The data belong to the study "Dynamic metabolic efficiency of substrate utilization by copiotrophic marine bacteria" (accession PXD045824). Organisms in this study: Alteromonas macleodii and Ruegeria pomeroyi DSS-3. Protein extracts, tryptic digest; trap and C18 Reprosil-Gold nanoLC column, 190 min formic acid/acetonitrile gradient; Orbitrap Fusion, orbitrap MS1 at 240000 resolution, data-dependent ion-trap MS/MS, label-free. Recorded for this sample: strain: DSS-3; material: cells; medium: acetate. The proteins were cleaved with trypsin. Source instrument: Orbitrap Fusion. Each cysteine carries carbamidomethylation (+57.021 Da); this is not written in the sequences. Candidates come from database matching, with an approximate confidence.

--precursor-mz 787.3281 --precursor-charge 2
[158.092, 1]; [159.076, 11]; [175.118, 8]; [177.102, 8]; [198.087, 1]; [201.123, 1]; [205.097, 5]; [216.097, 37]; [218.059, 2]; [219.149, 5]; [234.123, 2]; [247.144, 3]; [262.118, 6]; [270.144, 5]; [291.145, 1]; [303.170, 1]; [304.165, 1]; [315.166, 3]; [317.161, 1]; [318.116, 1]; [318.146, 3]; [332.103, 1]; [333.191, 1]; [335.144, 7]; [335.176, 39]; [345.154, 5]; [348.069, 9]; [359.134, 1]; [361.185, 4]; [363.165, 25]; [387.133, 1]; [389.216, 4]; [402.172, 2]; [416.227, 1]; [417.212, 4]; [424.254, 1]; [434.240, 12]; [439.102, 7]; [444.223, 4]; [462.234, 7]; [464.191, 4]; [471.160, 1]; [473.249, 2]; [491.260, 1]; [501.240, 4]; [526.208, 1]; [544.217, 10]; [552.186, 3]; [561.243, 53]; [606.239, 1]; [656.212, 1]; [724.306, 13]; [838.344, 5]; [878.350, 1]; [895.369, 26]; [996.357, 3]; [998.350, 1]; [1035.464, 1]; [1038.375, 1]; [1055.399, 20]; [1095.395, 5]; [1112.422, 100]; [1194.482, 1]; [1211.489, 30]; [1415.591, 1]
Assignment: TGGFVGCGNYPECR
How sure: 99%
Mods: only the fixed ones | Elemental formula: C65H96N20O22S2 | Calculated mass: 1572.6449 Da | Mass error: -2.1 ppm | Share of listed intensity explained: 79% | Backbone bonds with an ion: 11 of 13 | Protein match: DNA topoisomerase 1 (topA, Q5LNX4) | Species: Ruegeria pomeroyi
Peaks accounted for:
| m/z | ion |
|---|---|
| 158.092 | y1-NH3 |
| 159.076 | b2 |
| 175.118 | y1 |
| 177.102 | int(GF-CO) |
| 198.087 | b3-H2O |
| 205.097 | int(GF) |
| 216.097 | b3 |
| 218.059 | int(GC) |
| 219.149 | int(FV-CO) |
| 247.144 | int(FV) |
| 262.118 | int(GGF) |
| 304.165 | int(GFV) |
| 332.103 | int(CGN) |
| 345.154 | b4-H2O |
| 361.185 | int(GGFV) |
| 363.165 | b4 |
| 387.133 | int(PEC) |
| 434.240 | a5 |
| 444.223 | b5-H2O |
| 462.234 | b5 |
| 464.191 | y3 |
| 501.240 | b6-H2O |
| 544.217 | y4-NH3 |
| 561.243 | y4 |
| 724.306 | y5 |
| 838.344 | y6 |
| 878.350 | y7-NH3 |
| 895.369 | y7 |
| 1038.375 | y8-NH3 |
| 1055.399 | y8 |
| 1095.395 | y9-NH3 |
| 1112.422 | y9 |
| 1211.489 | y10 |
| 1415.591 | y12 |